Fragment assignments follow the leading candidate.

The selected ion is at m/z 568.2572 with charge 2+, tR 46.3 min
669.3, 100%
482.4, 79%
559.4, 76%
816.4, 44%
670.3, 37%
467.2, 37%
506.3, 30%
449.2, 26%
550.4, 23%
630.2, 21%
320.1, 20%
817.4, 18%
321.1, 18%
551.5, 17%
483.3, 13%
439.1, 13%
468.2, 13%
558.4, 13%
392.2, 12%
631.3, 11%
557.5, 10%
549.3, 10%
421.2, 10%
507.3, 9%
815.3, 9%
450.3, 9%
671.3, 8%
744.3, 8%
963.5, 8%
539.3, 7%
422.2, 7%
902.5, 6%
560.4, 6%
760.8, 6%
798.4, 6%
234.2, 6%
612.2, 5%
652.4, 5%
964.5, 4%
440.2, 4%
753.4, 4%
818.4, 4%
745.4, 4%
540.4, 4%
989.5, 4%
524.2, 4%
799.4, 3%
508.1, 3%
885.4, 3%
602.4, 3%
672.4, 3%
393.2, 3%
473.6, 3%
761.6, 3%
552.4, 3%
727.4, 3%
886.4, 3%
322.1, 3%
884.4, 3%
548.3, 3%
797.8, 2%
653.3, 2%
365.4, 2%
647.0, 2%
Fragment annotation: 234.2 (y2+); 320.1 (b3+); 321.1 (y3+); 392.2 (y4+); 393.2 (y4+ 13C); 439.1 (a4+); 449.2 (b4-H2O+); 450.3 (b4-H2O+ 13C); 467.2 (b4+); 468.2 (b4+ 13C); 482.4 (y8++); 506.3 (y5+); 507.3 (y5+ 13C); 559.4 (p-H2O++); 612.2 (b5-H2O+); 630.2 (b5+); 631.3 (b5+ 13C); 669.3 (y6+); 670.3 (y6+ 13C); 744.3 (b6+); 745.4 (b6+ 13C); 815.3 (b7+); 816.4 (y7+); 817.4 (y7+ 13C); 884.4 (b8-H2O+); 885.4 (b8-NH3+); 902.5 (b8+); 963.5 (y8+); 964.5 (y8+ 13C); 989.5 (b9+)
Leading candidate: GDFFYNASSK - almost certain
Formula: C52H70N12O17
Monoisotopic mass: 1134.4982 Da
Mass error: +1.5 ppm
Matched intensity: 76%
Bond coverage: 8 of 9
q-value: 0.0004
Protein match: D-alanyl-D-alanine carboxypeptidase (ykuD, A0AB74H6L7)
Location: 113-122
Residues the ladder does not order: G1-D2

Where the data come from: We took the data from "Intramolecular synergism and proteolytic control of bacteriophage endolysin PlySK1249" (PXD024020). The study's record names Streptococcus agalactiae FSL S3-026 and Streptococcus dysgalactiae subsp. equisimilis SK1249. Digest: trypsin. Fragment masses are of low resolution, good to about 0.5 m/z.